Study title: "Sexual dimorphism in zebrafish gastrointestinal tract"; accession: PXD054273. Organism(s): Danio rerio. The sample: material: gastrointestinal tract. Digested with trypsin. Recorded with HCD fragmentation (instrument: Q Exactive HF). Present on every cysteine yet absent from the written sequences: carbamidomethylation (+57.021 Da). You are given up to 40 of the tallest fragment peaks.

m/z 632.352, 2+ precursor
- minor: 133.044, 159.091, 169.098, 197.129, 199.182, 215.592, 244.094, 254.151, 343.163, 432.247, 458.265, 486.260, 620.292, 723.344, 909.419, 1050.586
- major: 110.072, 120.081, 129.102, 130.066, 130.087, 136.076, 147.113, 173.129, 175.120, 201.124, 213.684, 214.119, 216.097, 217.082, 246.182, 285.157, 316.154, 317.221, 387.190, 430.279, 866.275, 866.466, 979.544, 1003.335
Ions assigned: 129.102 y1-H2O, 130.087 y1-NH3, 136.076 Imm-Y, 147.113 y1, 214.119 b2, 285.157 b3, 866.466 y7, 979.544 y8, 1050.586 y9
Proposed sequence: VNALNYSEILK
Conf.: 90%
Monoisotopic mass: 1262.6871 Da
Backbone bonds with an ion: 4 of 10
Taxon: Danio rerio